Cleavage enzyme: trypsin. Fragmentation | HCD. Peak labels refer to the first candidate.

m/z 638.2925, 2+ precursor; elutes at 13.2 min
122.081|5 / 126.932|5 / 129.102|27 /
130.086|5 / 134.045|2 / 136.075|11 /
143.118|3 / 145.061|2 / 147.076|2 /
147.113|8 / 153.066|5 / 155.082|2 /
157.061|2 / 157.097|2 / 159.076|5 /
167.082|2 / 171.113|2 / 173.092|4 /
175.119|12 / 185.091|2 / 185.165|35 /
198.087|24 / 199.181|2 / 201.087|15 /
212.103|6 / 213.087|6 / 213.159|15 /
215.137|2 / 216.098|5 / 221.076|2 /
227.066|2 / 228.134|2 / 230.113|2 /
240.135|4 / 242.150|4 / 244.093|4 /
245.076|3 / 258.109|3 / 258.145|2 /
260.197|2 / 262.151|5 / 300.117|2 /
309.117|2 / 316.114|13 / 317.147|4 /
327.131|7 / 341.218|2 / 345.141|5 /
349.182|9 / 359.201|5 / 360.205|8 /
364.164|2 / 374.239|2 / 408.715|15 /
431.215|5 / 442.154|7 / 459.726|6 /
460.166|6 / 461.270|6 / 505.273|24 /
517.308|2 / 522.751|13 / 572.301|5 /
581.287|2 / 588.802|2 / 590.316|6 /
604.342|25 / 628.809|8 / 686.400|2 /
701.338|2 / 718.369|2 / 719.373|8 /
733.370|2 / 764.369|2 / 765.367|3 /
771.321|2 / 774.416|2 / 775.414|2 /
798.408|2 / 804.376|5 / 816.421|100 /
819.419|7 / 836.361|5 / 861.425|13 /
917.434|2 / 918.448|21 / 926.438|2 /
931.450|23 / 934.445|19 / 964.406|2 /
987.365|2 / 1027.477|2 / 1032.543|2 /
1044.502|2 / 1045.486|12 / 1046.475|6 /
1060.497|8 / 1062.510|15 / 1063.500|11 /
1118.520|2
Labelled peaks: 145.061 b2; 175.119 y1; 198.087 b3-18; 216.098 b3; 262.151 y2; 316.114 internal AED; 317.147 a4; 327.131 b4-18; 345.141 b4; 349.182 y3; 408.715 y8^2; 442.154 b5-18; 460.166 b5; 505.273 y5; 604.342 y6; 719.373 y7; 771.321 b8; 798.408 y8-18; 816.421 y8; 931.450 y9; 1060.497 y10
Best candidate: GSAEDPDVGVSSR (secure, 99%)
Share of listed intensity explained: 42%
Bonds covered: 10 of 12
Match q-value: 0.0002
Observed mass: 1274.570 Da
Order not fixed by the main ion series: G1-S2, G9-V10